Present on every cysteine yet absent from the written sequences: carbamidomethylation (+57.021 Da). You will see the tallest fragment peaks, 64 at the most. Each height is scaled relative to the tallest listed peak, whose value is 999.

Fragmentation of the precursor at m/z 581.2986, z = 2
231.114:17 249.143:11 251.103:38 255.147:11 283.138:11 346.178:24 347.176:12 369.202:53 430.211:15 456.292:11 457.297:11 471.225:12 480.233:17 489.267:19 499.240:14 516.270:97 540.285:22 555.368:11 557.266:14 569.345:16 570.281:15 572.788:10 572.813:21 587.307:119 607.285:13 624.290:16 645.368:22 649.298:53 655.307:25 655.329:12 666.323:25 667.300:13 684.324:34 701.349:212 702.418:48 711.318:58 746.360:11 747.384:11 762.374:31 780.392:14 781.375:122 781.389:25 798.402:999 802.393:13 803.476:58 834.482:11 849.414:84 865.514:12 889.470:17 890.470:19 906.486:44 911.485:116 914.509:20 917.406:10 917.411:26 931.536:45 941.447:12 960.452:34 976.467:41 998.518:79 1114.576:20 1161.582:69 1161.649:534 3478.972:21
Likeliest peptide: YSLPNAFGHR
Posterior probability: 0.99
Mods: none | Molecular formula: C53H76N16O14 | Theoretical neutral mass: 1160.5727 Da | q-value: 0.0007 | Residues the ladder does not order: G8-R10
Fragment matches:
231.114 17 ?
249.143 11 ?
251.103 38 b2
255.147 11 ?
283.138 11 ?
346.178 24 b3-H2O
347.176 12 ?
369.202 53 y3
430.211 15 internal PNAF
456.292 11 ?
457.297 11 ?
471.225 12 ?
480.233 17 ?
489.267 19 ?
499.240 14 y4-NH3
516.270 97 y4
540.285 22 ?
555.368 11 ?
557.266 14 ?
569.345 16 ?
570.281 15 y5-NH3
572.788 10 precursor-NH3++
572.813 21 ?
587.307 119 y5
607.285 13 ?
624.290 16 internal PNAFGH
645.368 22 ?
649.298 53 ?
655.307 25 ?
655.329 12 ?
666.323 25 ?
667.300 13 ?
684.324 34 y6-NH3
701.349 212 y6
702.418 48 ?
711.318 58 ?
746.360 11 ?
747.384 11 ?
762.374 31 ?
780.392 14 ?
781.375 122 y7-NH3
781.389 25 ?
798.402 999 y7
802.393 13 ?
803.476 58 ?
834.482 11 ?
849.414 84 ?
865.514 12 ?
889.470 17 ?
890.470 19 ?
906.486 44 ?
911.485 116 y8
914.509 20 ?
917.406 10 ?
917.411 26 ?
931.536 45 ?
941.447 12 ?
960.452 34 ?
976.467 41 ?
998.518 79 y9
1114.576 20 ?
1161.582 69 precursor
1161.649 534 ?
3478.972 21 ?

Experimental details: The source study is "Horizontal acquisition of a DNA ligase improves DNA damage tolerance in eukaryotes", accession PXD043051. Taxon: Adineta vaga. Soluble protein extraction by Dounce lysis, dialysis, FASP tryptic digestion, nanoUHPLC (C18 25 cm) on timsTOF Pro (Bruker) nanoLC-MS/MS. Conditions of this sample: material: whole animal soluble protein extract. For digestion, trypsin was used. Mass spectrometer: timsTOF Pro.